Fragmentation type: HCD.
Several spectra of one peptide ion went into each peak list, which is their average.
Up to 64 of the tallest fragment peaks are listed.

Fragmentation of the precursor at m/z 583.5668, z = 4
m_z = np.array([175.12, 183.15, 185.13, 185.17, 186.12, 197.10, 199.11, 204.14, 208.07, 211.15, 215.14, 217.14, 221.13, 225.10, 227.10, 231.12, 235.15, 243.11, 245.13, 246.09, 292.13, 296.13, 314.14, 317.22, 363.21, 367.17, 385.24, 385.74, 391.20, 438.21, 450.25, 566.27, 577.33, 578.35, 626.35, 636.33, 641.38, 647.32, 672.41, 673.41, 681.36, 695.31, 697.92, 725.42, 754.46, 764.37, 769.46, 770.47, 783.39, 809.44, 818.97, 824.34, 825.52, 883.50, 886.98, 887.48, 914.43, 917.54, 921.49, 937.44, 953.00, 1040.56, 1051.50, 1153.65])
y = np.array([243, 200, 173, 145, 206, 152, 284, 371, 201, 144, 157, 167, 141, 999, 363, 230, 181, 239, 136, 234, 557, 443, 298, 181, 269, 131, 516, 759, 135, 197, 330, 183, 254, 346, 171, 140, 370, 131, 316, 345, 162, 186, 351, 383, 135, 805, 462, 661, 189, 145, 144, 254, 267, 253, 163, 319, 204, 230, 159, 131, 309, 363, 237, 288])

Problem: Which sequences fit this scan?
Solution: SHAAAQEEILKLSEVFKQFR [near certain, 99%]

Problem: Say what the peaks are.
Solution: 175.12 (y1+), 197.10 (a2+), 225.10 (b2+), 363.21 (y5++), 367.17 (b4+), 438.21 (b5+), 450.25 (y3+), 566.27 (b6+), 577.33 (y9++), 578.35 (y4+), 641.38 (y10++), 681.36 (b13-NH3++), 695.31 (b7+), 697.92 (y11++), 725.42 (y5+), 754.46 (y12++), 818.97 (y13++), 883.50 (y14++), 937.44 (b9+), 1040.56 (y8+), 1153.65 (y9+)

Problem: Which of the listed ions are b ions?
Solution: b2, b4, b5, b6, b7 and b9.

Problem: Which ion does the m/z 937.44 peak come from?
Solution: The signal at m/z 937.44 corresponds to b9+, namely the first 9 residues (SHAAAQEEI), charge 1+.

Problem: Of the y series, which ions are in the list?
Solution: y1, y3, y4, y5, y8, y9, y10, y11, y12, y13 and y14.